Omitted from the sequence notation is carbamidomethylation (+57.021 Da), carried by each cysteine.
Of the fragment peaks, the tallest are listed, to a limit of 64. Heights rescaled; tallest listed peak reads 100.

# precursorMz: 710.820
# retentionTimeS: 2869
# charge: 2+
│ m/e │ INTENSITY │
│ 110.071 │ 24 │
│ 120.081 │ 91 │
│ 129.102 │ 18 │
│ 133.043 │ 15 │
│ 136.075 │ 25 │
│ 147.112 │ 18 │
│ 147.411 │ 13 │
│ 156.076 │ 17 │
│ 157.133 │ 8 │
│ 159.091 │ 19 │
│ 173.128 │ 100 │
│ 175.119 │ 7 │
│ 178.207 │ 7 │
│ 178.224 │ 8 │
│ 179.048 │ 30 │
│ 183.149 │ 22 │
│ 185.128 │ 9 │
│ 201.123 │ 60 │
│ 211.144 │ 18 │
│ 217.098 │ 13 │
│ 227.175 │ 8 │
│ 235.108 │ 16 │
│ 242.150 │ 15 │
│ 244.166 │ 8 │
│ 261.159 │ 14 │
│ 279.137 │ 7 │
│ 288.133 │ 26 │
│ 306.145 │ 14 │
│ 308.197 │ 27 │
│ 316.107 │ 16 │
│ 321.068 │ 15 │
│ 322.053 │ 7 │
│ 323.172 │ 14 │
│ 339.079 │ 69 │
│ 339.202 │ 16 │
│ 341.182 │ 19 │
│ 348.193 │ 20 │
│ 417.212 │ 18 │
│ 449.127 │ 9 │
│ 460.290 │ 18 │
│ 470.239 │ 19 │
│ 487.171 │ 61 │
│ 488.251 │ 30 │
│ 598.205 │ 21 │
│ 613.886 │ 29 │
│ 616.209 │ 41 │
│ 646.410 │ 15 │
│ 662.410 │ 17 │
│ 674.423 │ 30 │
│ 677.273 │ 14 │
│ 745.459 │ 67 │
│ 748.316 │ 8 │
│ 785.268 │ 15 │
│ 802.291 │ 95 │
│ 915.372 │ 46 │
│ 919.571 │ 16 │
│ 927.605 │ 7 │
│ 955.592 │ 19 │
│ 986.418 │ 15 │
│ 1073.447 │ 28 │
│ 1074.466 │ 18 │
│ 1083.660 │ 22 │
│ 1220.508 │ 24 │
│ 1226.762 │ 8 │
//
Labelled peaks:
y1	156.08
y2	316.11
y4	487.17
y5	616.21
y6	802.29
y7	915.37
y8	986.42
y9	1073.45
y10	1220.51
b2	201.12
b3	348.19
y5-H2O	598.21
y6-NH3	785.27
b4-H2O	417.21
b5-H2O	488.25
a2	173.13
int. AI-CO	157.13
int. AI	185.13
int. FS-H2O	217.10
int. FS	235.11
int. IF	261.16
int. FSA-H2O	288.13
int. FSA	306.15
imm H	110.07
imm F	120.08
imm C(cam)	133.04
imm W	159.09
y9 iso1	1074.47
Possible sequences:
  SIFSAIWEGNCH, probability 99%
Modified residues: only the fixed ones; Theoretical neutral mass: 1419.6241 Da; Matched intensity: 57%; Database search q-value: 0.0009; Measured neutral mass: 1419.625 Da

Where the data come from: Sample details: run type: standard; material: synthetic tryptic peptide pool. Instrument: Orbitrap Fusion ETD; fragmentation: HCD. Source: synthetic peptides.